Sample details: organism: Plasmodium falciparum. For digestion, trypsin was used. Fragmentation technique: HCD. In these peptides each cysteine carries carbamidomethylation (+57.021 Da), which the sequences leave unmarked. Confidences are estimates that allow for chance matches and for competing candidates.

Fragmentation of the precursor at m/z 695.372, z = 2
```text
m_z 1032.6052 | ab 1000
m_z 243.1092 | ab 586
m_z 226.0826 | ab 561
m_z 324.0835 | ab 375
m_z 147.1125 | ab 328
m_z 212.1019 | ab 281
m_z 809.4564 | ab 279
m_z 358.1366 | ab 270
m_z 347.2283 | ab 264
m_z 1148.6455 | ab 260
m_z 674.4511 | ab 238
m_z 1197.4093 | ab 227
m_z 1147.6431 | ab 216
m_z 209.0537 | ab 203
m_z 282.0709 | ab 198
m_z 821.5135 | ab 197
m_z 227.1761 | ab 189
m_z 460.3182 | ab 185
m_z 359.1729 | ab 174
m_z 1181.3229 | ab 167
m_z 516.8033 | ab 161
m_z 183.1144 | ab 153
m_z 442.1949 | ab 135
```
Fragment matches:
| m/z | ion |
|---|---|
| 147.1125 | y1+ |
| 347.2283 | y3+ |
| 460.3182 | y4+ |
| 674.4511 | y6+ |
| 821.5135 | y7+ |
| 1032.6052 | y9+ |
| 516.8033 | y9++ |
| 1147.6431 | y10+ |
| 243.1092 | b2+ |
| 358.1366 | b3+ |
| 226.0826 | b2-NH3+ |
| 212.1019 | internal PN |
| 227.1761 | internal LI |
| 359.1729 | internal PNF |
| 1148.6455 | y10+ isotope |
Possible sequences: {"NQDPNFTLISIK": "high"}
Mods: none
Formula: C62H100N16O20
Theoretical neutral mass: 1388.7300 Da
Bonds covered: 7 of 11
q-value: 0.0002
Measured neutral mass: 1388.729 Da